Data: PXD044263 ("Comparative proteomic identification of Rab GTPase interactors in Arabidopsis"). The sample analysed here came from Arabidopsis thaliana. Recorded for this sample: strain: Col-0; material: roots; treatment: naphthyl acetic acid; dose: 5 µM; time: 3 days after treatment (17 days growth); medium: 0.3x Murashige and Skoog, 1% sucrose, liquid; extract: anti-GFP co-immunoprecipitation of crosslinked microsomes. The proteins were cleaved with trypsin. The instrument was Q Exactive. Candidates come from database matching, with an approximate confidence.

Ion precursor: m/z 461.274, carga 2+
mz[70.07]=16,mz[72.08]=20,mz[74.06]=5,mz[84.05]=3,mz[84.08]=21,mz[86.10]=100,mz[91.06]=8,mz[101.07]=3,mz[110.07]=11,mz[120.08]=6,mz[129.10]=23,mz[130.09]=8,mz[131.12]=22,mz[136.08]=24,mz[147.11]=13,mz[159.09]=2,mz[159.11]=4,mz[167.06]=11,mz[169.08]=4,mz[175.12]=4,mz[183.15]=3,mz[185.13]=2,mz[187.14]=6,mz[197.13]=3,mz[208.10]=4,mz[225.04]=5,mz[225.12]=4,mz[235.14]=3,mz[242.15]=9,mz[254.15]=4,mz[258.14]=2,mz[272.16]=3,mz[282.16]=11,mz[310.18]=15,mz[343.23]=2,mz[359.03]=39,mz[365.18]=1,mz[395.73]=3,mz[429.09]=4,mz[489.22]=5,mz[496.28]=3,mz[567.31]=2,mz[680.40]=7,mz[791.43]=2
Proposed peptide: LQLASVYK
Assignment confidence: very strong
Not ruled out: none found
Modified residues: none
Calculated mass: 920.5331 Da
Source protein: Hypersensitive-induced response protein 4 (HIR4, Q9FHM7)
Position in protein: 172-179
Species: Arabidopsis thaliana
Precursor neutral mass: 920.533 Da
Order taken from the database: L1-Q2, S5-V6
Labelled peaks: y1 = 147.11 | y2 = 310.18 | y4 = 496.28 | y5 = 567.31 | y6 = 680.40 | b2 = 242.15 | y1-H2O = 129.10 | y1-NH3 = 130.09 | y7-NH3 = 791.43 | y7-H2O^2 = 395.73 | b2-NH3 = 225.12 | LA internal = 185.13 | LAS-H2O internal = 254.15 | ASV internal = 258.14 | LAS internal = 272.16 | V immonium = 72.08 | Q-NH3 immonium = 84.05 | K-NH3 immonium = 84.08 | L/I immonium = 86.10 | Q immonium = 101.07 | Y immonium = 136.08